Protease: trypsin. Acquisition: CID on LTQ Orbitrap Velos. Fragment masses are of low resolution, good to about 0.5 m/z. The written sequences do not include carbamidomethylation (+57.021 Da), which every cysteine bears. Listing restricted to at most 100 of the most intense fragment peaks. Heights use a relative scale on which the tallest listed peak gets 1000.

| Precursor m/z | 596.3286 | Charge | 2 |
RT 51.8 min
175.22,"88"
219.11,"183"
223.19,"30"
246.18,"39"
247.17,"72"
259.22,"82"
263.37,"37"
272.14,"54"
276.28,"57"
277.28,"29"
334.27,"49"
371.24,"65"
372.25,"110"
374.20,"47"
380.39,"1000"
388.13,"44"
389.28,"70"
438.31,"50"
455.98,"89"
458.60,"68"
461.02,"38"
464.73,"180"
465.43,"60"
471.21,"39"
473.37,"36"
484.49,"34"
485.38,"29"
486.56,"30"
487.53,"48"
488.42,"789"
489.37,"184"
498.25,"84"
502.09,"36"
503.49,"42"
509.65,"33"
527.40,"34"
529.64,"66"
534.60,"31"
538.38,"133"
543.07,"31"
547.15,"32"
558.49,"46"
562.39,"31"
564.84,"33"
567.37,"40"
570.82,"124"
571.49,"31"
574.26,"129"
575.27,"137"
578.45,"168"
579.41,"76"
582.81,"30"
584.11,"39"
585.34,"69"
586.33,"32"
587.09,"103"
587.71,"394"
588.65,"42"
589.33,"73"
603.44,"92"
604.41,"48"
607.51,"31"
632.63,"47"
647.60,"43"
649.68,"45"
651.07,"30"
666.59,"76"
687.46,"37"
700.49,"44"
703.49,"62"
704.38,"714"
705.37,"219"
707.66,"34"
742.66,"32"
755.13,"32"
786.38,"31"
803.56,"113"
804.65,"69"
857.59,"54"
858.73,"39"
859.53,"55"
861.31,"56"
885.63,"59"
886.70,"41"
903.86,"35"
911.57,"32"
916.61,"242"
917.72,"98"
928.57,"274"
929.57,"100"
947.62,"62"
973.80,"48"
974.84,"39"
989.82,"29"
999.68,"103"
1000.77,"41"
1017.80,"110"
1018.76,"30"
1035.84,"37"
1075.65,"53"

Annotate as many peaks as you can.
| m/z | ion |
|---|---|
| 175.22 | y(1) |
| 219.11 | a(2) |
| 247.17 | b(2) |
| 259.22 | y(2)-NH3 |
| 276.28 | y(2) |
| 372.25 | y(3)-NH3 |
| 380.39 | y(6)²⁺ |
| 389.28 | y(3) |
| 488.42 | y(4) |
| 489.37 | y(4)+i |
| 587.71 | precursor-H2O²⁺ |
| 589.33 | b(5) |
| 603.44 | y(5) |
| 604.41 | y(5)+i |
| 687.46 | b(6)-NH3 |
| 704.38 | b(6) |
| 705.37 | b(6)+i |
| 803.56 | b(7) |
| 804.65 | b(7)+i |
| 916.61 | b(8) |
| 917.72 | b(8)+i |
| 928.57 | y(8)-NH3 |
| 929.57 | y(8)-NH3+i |
| 999.68 | b(9)-H2O |
| 1000.77 | b(9)-H2O+i |
| 1075.65 | y(9)-NH3 |

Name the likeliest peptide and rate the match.
VFADRDVITR (0.99)